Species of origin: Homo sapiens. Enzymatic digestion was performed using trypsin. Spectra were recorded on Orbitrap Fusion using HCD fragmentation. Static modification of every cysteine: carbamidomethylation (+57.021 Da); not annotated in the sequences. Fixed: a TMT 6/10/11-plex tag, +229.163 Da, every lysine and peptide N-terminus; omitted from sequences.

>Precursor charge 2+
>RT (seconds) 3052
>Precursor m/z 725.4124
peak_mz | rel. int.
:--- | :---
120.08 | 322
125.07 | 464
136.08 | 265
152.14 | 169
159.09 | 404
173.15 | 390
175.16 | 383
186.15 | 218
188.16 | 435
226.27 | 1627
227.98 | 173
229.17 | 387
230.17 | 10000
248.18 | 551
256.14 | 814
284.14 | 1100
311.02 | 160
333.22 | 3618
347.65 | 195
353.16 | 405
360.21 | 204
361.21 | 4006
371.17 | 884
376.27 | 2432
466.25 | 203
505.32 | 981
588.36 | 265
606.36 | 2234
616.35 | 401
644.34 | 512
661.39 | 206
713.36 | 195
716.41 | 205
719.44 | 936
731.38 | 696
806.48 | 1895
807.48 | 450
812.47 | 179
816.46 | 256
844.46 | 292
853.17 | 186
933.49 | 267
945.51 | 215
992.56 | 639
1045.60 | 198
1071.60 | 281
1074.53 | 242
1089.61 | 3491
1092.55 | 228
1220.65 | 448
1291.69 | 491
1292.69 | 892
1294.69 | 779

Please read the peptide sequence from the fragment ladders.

For the precursor at m/z 725.4124 in charge state 2+, the neutral mass is 1448.810 Da.

y series read C-terminus first; origin at water plus a proton (19.018):
y1 376.27: +357.25 = K(+229.16)
y2 505.32: +129.05 = E
y3 606.36: +101.04 = T
y4 719.44: +113.08 = L/I
y5 806.48: +87.04 = S
y6 992.56: +186.08 = W
y7 1089.61: +97.05 = P
How far from the last y ion to MH+? 360.21 = M with the terminal +229.16

b series, read from the N-terminus, beginning at a proton (1.007):
b1 361.21: +360.20 = M with the terminal +229.16
b3 644.34: +283.13 = a gap that could be P + W
b4 731.38: +87.04 = S
b5 844.46: +113.08 = L/I
b6 945.51: +101.05 = T
Going from the last b ion to the whole peptide (MH+ minus water): 486.30 = a gap that could be E + K(+229.16)

The match is the peptide MPWSITEK. Its calculated mass is 1448.810 Da. The mass differences alone cannot distinguish L from I.

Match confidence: 99%
Peak identities: y1 = 376.27; y2 = 505.32; y3 = 606.36; y4 = 719.44; y5 = 806.48; y6 = 992.56; y7 = 1089.61; b1 = 361.21; b3 = 644.34; b4 = 731.38; b5 = 844.46; b6 = 945.51; y3-H2O = 588.36; y7-H2O = 1071.60; b4-H2O = 713.36; a1 = 333.22; a3 = 616.35; a5 = 816.46; prec-H2O(2+) = 716.41; int. PW-CO = 256.14; int. PW = 284.14; int. PWS-H2O = 353.16; int. PWS = 371.17; immonium W = 159.09; whole tag = 230.17